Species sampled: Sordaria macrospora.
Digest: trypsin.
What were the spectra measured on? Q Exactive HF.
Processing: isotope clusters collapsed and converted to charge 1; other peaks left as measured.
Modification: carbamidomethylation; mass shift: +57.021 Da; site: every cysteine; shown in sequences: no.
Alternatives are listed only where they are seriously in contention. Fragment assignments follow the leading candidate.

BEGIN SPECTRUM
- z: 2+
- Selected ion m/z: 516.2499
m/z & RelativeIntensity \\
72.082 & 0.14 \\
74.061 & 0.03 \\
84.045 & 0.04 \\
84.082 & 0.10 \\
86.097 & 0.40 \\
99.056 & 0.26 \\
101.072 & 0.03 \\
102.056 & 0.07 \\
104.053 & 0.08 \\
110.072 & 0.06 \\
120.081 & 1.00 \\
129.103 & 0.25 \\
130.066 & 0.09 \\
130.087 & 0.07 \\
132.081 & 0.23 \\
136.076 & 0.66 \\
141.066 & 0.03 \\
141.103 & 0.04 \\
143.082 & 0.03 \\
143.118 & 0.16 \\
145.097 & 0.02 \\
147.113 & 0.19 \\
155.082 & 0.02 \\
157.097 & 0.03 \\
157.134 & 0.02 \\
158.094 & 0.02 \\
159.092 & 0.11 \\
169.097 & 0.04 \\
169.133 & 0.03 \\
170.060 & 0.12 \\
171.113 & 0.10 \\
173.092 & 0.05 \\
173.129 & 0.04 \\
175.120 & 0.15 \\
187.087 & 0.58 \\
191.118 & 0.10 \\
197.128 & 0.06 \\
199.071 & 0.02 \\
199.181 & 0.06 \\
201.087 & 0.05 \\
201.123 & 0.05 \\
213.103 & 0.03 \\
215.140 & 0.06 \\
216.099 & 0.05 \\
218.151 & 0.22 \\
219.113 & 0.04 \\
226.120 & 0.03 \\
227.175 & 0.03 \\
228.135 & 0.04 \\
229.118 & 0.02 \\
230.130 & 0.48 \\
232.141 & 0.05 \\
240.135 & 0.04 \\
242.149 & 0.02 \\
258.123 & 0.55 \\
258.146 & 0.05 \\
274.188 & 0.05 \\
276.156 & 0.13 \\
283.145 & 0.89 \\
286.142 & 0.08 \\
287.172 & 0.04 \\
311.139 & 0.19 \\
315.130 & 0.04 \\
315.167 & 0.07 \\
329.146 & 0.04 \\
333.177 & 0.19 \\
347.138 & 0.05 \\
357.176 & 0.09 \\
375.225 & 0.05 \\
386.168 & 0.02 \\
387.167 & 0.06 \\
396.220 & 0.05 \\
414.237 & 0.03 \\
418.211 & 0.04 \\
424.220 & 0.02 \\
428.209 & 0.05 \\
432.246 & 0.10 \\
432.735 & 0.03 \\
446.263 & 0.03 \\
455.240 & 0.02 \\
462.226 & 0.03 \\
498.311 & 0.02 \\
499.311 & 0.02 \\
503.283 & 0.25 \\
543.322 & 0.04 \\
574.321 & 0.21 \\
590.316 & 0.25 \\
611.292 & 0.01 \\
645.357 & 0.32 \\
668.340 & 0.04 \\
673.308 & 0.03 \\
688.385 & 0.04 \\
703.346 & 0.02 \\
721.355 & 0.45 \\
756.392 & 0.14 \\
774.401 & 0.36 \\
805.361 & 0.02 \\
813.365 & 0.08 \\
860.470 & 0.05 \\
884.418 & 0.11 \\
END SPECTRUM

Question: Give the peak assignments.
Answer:
147.113 y1
276.156 y2
375.225 y3
432.246 y4
503.283 y5
590.316 y6
721.355 y7
884.418 y8
311.139 b2
129.103 y1-H2O
130.087 y1-NH3
258.146 y2-H2O
414.237 y4-H2O
703.346 y7-H2O
283.145 a2
216.099 int(SAG)
228.135 int(AGV)
286.142 int(GVE)
315.167 int(SAGV)
347.138 int(MSAG)
357.176 int(AGVE)
72.082 immonium V
84.045 immonium E-H2O
84.082 immonium K-NH3
102.056 immonium E
104.053 immonium M
120.081 immonium F
136.076 immonium Y

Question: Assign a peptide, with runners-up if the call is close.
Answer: FYMSAGVEK (secure, 99%)

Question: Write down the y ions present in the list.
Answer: y1, y2, y3, y4, y5, y6, y7 and y8.

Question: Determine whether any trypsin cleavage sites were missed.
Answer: There are none.

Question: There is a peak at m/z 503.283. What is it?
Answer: Ion y5 is the peak at m/z 503.283: the last 5 residues (AGVEK), charge 1+.